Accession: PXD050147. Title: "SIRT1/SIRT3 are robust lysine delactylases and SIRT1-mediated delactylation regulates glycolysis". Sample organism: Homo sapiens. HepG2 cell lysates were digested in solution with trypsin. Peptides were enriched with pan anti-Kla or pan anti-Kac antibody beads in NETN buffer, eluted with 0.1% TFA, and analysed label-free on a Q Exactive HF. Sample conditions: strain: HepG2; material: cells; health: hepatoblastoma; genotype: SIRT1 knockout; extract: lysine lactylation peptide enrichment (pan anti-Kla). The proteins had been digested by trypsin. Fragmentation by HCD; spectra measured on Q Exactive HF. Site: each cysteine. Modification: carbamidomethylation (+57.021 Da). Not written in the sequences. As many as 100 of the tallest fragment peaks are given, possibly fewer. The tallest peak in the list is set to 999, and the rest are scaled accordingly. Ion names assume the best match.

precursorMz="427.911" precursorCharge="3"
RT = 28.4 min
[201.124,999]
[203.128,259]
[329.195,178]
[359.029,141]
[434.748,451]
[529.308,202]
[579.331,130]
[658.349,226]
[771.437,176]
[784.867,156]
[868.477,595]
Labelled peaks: 329.195 is y3 +GPR, 529.308 is y4 +K(lac), 658.349 is y5 +E, 771.437 is y6 +I, 868.477 is y7 +P, 434.748 is y7++, 201.124 is a2
First choice: DIGKPIEK(lac)GPR
Probability correct: 75%